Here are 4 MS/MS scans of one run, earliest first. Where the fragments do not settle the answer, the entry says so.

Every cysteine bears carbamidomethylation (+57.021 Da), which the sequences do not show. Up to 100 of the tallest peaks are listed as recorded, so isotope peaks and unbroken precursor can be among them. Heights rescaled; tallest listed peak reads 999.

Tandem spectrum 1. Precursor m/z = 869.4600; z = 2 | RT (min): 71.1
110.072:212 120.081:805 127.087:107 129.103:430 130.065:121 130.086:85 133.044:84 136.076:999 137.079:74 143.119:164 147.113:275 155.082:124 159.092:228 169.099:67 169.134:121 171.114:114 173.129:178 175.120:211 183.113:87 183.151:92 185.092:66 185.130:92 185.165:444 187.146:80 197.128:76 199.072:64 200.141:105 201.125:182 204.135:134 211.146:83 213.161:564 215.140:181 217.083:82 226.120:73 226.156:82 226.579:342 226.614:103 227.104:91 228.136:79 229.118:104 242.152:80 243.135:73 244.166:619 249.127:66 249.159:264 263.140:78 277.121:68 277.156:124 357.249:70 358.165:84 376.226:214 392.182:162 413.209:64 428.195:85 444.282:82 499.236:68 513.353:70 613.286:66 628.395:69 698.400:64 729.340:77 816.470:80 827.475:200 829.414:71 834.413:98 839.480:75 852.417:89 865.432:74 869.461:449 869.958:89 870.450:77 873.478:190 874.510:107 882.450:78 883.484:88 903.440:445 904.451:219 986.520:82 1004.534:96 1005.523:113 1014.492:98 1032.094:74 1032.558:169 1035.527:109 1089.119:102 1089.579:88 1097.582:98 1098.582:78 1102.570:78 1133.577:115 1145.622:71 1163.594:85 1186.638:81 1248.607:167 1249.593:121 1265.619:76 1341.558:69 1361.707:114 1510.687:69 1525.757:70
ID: LVYLDEMGGMAISIPK isolated at M+1
Confidence: 99%
Cleavages seen: 12 of 15; Residues whose order the peaks leave open: L1-V2, G9-M10, A11-I12
Interpreted peaks:
147.113 y1
244.166 y2
357.249 y3
444.282 y4
628.395 y6
816.470 y8
873.478 y9
1004.534 y10
1133.577 y11
1248.607 y12
1361.707 y13
213.161 b2
376.226 b3
129.103 y1-H2O
130.086 y1-NH3
226.156 y2-H2O
986.520 y10-H2O
903.440 b8-H2O
185.165 a2
358.165 internal LDE
392.182 internal YLD
136.076 immonium Y
137.079 immonium Y isotope
904.451 b8-H2O isotope

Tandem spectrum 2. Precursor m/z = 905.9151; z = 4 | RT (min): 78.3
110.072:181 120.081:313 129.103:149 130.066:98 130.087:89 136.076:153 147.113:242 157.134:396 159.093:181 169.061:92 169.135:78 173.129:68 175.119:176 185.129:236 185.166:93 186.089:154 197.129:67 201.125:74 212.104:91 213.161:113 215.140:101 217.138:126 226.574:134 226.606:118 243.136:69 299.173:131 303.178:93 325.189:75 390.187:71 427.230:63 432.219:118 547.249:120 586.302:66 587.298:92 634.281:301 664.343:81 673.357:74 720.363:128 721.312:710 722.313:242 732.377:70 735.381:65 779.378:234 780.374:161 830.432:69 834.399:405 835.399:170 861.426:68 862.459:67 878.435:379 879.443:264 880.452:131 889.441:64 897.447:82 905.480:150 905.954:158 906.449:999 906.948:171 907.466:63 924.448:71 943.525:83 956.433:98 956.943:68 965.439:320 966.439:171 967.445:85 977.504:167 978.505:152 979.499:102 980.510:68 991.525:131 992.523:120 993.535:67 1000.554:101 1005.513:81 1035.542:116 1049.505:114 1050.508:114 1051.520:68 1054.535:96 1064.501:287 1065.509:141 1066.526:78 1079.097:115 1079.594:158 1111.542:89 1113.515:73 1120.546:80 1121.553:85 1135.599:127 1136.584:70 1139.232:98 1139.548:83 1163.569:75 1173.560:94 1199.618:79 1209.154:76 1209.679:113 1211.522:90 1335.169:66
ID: AIMSNEEFDNLKEELM[+15.9949]WEGSSVVMLSSDEQR isolated at M+1
Confidence: 30%
Runners-up: AIM[+15.9949]SNEEFDNLKEELMWEGSSVVMLSSDEQR isolated at M+1 (confidence 20%); AIMSNEEFDNLKEELMW[+15.9949]EGSSVVMLSSDEQR isolated at M+1 (confidence 15%); AIMSN[+0.9840]EEFDNLKEELM[+15.9949]WEGSSVVMLSSDEQR (confidence 10%)
Interpreted peaks (top candidate):
175.119 y1
303.178 y2
432.219 y3
547.249 y4
634.281 y5
721.312 y6
834.399 y7
965.439 y8
1064.501 y9
1163.569 y10
185.129 b2
157.134 a2
120.081 immonium F
159.093 immonium W
722.313 y6 isotope
835.399 y7 isotope
966.439 y8 isotope
967.445 y8 2nd isotope
1065.509 y9 isotope

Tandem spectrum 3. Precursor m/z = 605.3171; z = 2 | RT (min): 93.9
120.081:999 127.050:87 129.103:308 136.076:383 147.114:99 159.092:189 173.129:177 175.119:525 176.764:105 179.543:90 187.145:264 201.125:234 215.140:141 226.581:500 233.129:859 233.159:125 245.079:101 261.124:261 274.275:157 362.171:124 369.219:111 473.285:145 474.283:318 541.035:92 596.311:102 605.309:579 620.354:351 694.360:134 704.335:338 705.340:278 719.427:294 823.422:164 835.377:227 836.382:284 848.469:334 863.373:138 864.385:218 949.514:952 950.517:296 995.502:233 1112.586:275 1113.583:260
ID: PYTEVFGIQR
Confidence: 99%
Cleavages seen: 7 of 9; Residues whose order the peaks leave open: G7-Q9
Interpreted peaks:
175.119 y1
473.285 y4
620.354 y5
719.427 y6
848.469 y7
949.514 y8
1112.586 y9
261.124 b2
362.171 b3
233.129 a2
596.311 parent-H2O++
120.081 immonium F
136.076 immonium Y
950.517 y8 isotope
1113.583 y9 isotope

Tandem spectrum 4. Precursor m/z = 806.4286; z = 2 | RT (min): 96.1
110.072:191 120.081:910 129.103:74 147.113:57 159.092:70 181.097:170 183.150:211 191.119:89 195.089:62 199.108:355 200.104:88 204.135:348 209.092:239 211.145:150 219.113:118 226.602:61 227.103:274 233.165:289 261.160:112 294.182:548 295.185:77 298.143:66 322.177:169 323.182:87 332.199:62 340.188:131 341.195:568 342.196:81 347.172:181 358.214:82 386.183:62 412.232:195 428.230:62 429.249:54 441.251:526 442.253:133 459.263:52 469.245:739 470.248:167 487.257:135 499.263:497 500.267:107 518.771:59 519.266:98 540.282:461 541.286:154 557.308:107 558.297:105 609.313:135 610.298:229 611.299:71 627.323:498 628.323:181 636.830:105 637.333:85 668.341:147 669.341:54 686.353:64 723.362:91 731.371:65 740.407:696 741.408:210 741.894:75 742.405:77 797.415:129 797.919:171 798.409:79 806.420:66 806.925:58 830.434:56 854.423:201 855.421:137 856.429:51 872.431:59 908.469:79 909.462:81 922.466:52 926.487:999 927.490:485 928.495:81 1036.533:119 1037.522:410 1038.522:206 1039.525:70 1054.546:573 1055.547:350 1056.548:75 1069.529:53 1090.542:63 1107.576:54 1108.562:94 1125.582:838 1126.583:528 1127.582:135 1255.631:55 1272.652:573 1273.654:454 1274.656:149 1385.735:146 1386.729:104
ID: EPIFAQWIQSAHGK
Confidence: 90%
Cleavages seen: 13 of 13; Residues whose order the peaks leave open: none
Interpreted peaks:
147.113 y1
204.135 y2
341.195 y3
412.232 y4
499.263 y5
627.323 y6
740.407 y7
926.487 y8
1054.546 y9
1125.582 y10
1272.652 y11
636.830 y11++
1385.735 y12
741.894 y13++
227.103 b2
340.188 b3
487.257 b4
558.297 b5
686.353 b6
872.431 b7
129.103 y1-H2O
323.182 y3-H2O
609.313 y6-H2O
610.298 y6-NH3
908.469 y8-H2O
909.462 y8-NH3
1036.533 y9-H2O
1037.522 y9-NH3
518.771 y9-H2O++
519.266 y9-NH3++
1107.576 y10-H2O
1108.562 y10-NH3
1255.631 y11-NH3
209.092 b2-H2O
322.177 b3-H2O
469.245 b4-H2O
540.282 b5-H2O
668.341 b6-H2O
854.423 b7-H2O
199.108 a2
459.263 a4
797.415 parent-H2O++
806.420 parent++
183.150 internal PI-CO
191.119 internal FA-CO
195.089 internal HG
200.104 internal AQ
211.145 internal PI
219.113 internal FA
233.165 internal IF-CO
261.160 internal IF
332.199 internal IFA
347.172 internal FAQ
358.214 internal PIF
386.183 internal AQW
428.230 internal QWI
429.249 internal PIFA
557.308 internal PIFAQ
110.072 immonium H
120.081 immonium F
159.092 immonium W
342.196 y3 isotope
470.248 b4-H2O isotope
500.267 y5 isotope
541.286 b5-H2O isotope
611.299 y6-NH3 isotope
628.323 y6 isotope
637.333 y11++ isotope
669.341 b6-H2O isotope
741.408 y7 isotope
742.405 y7 2nd isotope
797.919 parent-H2O++ isotope
806.925 parent++ isotope
855.421 b7-H2O isotope
856.429 b7-H2O 2nd isotope
927.490 y8 isotope
928.495 y8 2nd isotope
1038.522 y9-NH3 isotope
1039.525 y9-NH3 2nd isotope
1055.547 y9 isotope
1056.548 y9 2nd isotope
1126.583 y10 isotope
1127.582 y10 2nd isotope
1273.654 y11 isotope
1274.656 y11 2nd isotope
1386.729 y12 isotope

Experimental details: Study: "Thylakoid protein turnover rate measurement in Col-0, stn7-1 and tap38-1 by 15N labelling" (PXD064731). The biological material was derived from Arabidopsis thaliana. The study asks how state transitions affect thylakoid protein turnover in Arabidopsis. In vivo 15N labelling was used to measure turnover rates in wild type Col-0 and in stn7-1 and tap38-1 knockout mutants, which are locked in State I and State II respectively. Only two wild-type runs, at labelling time points T0 and T1, are present here. Thylakoid proteins reduced (TCEP), alkylated (iodoacetamide), trypsin in-solution digest, C18 desalting; nano-LC (Ultimate 3000, PepMap C18) on Orbitrap Exploris 240 with a long acetonitrile gradient; 15N metabolic labelling for turnover. Recorded for this sample: strain: Col-0; genotype: wild type; treatment: 15N metabolic labelling. Proteins were subjected to digestion with trypsin. The measurements used Orbitrap Exploris 240 as the mass spectrometer and HCD for fragmentation.